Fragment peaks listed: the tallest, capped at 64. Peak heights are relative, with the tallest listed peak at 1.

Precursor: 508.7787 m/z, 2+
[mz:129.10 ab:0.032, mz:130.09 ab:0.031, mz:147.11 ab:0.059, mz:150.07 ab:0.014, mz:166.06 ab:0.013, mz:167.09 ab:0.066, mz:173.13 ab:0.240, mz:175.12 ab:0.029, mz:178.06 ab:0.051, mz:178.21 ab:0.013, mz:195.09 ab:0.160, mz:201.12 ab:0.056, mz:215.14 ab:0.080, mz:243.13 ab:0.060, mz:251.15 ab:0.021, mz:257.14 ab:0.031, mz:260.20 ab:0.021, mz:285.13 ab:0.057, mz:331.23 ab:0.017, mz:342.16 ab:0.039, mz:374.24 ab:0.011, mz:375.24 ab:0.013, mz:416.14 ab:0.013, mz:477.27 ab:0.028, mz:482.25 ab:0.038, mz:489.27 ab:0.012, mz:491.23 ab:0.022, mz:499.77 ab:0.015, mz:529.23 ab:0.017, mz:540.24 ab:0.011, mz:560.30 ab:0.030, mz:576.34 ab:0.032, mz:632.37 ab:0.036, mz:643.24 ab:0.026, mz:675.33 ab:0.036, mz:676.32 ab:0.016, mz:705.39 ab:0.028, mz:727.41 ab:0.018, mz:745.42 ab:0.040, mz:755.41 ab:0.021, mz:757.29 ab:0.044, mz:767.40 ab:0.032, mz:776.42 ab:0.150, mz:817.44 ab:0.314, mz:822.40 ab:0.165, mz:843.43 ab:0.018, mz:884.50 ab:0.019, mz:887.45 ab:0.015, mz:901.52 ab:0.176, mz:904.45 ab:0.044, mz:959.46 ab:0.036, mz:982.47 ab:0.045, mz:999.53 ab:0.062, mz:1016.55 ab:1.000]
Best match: DREQLLSR (prob. 90%)
Modified residues: none | Elemental formula: C41H73N15O15 | Intensity explained: 37% | Bonds covered: 6 of 7
Peak identities:
[mz:129.10 ab:0.032 (?), mz:130.09 ab:0.031 (?), mz:147.11 ab:0.059 (?), mz:150.07 ab:0.014 (?), mz:166.06 ab:0.013 (?), mz:167.09 ab:0.066 (?), mz:173.13 ab:0.240 (?), mz:175.12 ab:0.029 (y1), mz:178.06 ab:0.051 (?), mz:178.21 ab:0.013 (?), mz:195.09 ab:0.160 (?), mz:201.12 ab:0.056 (?), mz:215.14 ab:0.080 (?), mz:243.13 ab:0.060 (?), mz:251.15 ab:0.021 (?), mz:257.14 ab:0.031 (?), mz:260.20 ab:0.021 (?), mz:285.13 ab:0.057 (?), mz:331.23 ab:0.017 (?), mz:342.16 ab:0.039 (?), mz:374.24 ab:0.011 (?), mz:375.24 ab:0.013 (y3), mz:416.14 ab:0.013 (?), mz:477.27 ab:0.028 (?), mz:482.25 ab:0.038 (?), mz:489.27 ab:0.012 (?), mz:491.23 ab:0.022 (?), mz:499.77 ab:0.015 (precursor-H2O^2), mz:529.23 ab:0.017 (b4), mz:540.24 ab:0.011 (?), mz:560.30 ab:0.030 (?), mz:576.34 ab:0.032 (?), mz:632.37 ab:0.036 (?), mz:643.24 ab:0.026 (?), mz:675.33 ab:0.036 (?), mz:676.32 ab:0.016 (?), mz:705.39 ab:0.028 (?), mz:727.41 ab:0.018 (y6-H2O), mz:745.42 ab:0.040 (y6), mz:755.41 ab:0.021 (b6), mz:757.29 ab:0.044 (?), mz:767.40 ab:0.032 (?), mz:776.42 ab:0.150 (?), mz:817.44 ab:0.314 (?), mz:822.40 ab:0.165 (?), mz:843.43 ab:0.018 (?), mz:884.50 ab:0.019 (y7-NH3), mz:887.45 ab:0.015 (?), mz:901.52 ab:0.176 (y7), mz:904.45 ab:0.044 (?), mz:959.46 ab:0.036 (?), mz:982.47 ab:0.045 (?), mz:999.53 ab:0.062 (?), mz:1016.55 ab:1.000 (precursor)]

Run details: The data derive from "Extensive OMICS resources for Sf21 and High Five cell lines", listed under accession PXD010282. Organisms in this study: Spodoptera frugiperda and Trichoplusia ni. Sample details: strain: High Five; material: cells; extract: tryptic peptides, high pH reversed-phase prefractionated; method: MaxQuant Andromeda peak list, HCD FTMS. The proteins were cleaved with trypsin. Processing: isotope clusters collapsed and converted to charge 1; other peaks left as measured.